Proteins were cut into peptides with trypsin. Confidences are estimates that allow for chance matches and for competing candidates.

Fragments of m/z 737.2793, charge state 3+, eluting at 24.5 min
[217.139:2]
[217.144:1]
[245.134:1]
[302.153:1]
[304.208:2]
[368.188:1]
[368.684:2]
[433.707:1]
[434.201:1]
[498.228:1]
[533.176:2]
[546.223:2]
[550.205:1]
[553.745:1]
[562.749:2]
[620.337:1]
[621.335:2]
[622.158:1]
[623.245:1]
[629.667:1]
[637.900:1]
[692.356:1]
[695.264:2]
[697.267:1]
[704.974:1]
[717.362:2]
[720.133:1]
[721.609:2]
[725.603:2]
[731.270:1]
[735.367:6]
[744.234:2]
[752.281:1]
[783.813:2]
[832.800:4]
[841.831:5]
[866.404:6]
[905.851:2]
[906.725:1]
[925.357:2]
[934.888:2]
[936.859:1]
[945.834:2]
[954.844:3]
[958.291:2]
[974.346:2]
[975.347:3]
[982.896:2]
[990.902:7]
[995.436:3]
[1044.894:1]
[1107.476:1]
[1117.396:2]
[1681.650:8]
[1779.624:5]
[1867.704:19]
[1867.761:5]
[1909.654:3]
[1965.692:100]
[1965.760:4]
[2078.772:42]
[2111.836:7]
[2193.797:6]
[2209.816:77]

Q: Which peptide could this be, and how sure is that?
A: MLGEDS(+79.97)DEEEEMDTSERK (prob. 99%)

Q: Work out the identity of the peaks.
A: 1965.692 (y(16)), 2209.816 (precursor), 2078.772 (y(17)), 1867.704 (y(16)-H3PO4), 1681.650 (y(14)-H3PO4), 990.902 (y(17)-H3PO4++), 866.404 (y(7)), 735.367 (y(6)), 1779.624 (y(14)), 1965.760 (b(17)-H3PO4), 832.800 (y(13)++), 995.436 (y(8)), 954.844 (y(15)++), 783.813 (y(13)-H3PO4++), 562.749 (y(9)++), 217.139 (a(2)), 717.362 (y(6)-H2O), 905.851 (y(15)-H3PO4++), 974.346 (y(16)-H2O++), 945.834 (y(15)-H2O++), 1117.396 (b(10)-H3PO4), 546.223 (b(5)), 245.134 (b(2)), 302.153 (b(3)), 553.745 (y(9)-H2O++), 368.188 (y(6)++), 498.228 (y(8)++), 433.707 (y(7)++), 620.337 (y(5)), 1107.476 (y(9)-NH3), 731.270 (precursor-H2O+++)

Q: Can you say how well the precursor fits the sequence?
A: The calculated m/z comes out at 737.2765, for an error of +3.8 ppm.

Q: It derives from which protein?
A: Kanadaptin (SLC4A1AP, Q9BWU0), residues 253 to 270.

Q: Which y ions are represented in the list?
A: y5, y6, y7, y8, y9, y13, y14, y15, y16 and y17.

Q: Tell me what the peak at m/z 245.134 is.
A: At m/z 245.134 the ion is b(2), which denotes the first 2 residues (ML), charge 1+.